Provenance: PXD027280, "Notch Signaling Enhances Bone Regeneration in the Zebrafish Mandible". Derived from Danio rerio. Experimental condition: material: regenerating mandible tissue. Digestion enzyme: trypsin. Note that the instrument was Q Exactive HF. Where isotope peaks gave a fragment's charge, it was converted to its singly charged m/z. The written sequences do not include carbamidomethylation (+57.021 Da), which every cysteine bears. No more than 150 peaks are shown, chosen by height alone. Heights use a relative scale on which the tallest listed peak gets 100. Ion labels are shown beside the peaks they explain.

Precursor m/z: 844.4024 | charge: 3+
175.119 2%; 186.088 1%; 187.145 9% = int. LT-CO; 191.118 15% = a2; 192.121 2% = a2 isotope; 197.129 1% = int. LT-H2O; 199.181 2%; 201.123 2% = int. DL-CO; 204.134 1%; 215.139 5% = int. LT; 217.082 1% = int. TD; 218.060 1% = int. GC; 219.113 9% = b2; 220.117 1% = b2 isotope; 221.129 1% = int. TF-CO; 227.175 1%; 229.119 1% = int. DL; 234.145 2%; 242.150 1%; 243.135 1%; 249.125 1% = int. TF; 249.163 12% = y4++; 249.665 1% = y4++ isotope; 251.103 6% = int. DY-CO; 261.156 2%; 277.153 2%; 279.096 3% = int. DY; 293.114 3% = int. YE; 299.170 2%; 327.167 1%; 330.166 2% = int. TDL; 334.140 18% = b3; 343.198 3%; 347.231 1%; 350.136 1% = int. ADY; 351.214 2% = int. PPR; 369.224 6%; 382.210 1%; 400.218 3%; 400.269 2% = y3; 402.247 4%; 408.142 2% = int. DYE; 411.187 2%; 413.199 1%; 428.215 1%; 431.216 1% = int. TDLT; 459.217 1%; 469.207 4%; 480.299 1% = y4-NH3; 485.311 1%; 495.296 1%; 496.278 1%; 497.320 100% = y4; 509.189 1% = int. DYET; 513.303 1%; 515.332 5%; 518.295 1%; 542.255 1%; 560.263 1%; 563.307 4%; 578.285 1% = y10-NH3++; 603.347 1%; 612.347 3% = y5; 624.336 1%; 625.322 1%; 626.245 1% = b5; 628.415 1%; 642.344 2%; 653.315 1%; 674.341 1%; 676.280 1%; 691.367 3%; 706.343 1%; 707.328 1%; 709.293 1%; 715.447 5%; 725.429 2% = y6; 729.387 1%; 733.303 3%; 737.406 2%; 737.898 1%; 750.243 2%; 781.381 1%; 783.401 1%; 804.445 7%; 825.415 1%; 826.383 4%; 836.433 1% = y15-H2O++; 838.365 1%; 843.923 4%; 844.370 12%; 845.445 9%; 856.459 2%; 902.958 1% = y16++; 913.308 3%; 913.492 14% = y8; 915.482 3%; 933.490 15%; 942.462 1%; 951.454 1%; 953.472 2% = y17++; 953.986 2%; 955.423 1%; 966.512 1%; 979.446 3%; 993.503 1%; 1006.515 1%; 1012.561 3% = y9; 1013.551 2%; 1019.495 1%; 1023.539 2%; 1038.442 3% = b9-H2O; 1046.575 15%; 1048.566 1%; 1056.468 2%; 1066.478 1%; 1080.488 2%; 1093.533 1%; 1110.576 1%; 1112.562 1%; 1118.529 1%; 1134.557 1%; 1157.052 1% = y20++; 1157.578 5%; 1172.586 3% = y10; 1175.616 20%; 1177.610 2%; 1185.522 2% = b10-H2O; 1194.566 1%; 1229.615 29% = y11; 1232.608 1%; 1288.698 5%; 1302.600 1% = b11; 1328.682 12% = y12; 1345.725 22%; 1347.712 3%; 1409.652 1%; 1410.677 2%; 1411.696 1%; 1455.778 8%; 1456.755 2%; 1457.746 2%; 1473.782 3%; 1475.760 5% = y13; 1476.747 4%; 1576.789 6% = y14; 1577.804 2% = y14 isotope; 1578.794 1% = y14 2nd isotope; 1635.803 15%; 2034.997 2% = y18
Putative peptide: FADYETDLTFVGCVGMLDPPRK, probability 0.99
Elemental formula: C113H171N27O35S2
Error: -0.7 ppm
Share of listed intensity explained: 50%
Measured neutral mass: 2530.185 Da
Order taken from the database: F1-A2, D7-L8, G15-M16, P20-K22